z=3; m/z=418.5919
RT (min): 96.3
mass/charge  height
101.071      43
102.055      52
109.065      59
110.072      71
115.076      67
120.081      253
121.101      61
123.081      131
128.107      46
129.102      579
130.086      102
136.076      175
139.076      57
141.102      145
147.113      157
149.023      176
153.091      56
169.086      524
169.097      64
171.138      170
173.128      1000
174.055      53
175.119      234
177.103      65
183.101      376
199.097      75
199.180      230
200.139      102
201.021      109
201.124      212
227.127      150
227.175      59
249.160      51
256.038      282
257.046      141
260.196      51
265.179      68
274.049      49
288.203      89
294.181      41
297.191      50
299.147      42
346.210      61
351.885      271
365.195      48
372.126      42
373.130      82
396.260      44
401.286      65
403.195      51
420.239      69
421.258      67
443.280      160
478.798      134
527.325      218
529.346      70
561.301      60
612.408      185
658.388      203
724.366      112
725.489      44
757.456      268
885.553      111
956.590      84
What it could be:
1. SLPAKVEQILR 0.99
Mass error: +2.8 ppm | Matched intensity: 38% | Backbone bonds with an ion: 9 of 10
Labelled peaks:
  101.071 Imm-Q
  102.055 Imm-E
  173.128 a_2
  175.119 y_1
  201.124 b_2
  249.160 b_5^2
  265.179 y_4^2
  288.203 y_2
  297.191 PAK internal
  351.885 y_9^3
  396.260 PAKV internal
  401.286 y_3
  443.280 y_7^2
  478.798 y_8^2
  527.325 y_9^2
  529.346 y_4
  658.388 y_5
  757.456 y_6
  885.553 y_7
  956.590 y_8

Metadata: This sample is of Homo sapiens origin. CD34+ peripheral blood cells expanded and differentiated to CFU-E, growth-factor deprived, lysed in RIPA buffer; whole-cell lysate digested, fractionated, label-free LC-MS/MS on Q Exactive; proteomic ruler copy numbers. Sample details: strain: primary erythroid progenitor (CFU-E) cells; material: whole cell lysate; clinical group: healthy donor; treatment: unstimulated, growth factor deprived; method: label-free LC-MS/MS, Q Exactive. Proteins were subjected to digestion with trypsin. The experiment used HCD for fragmentation.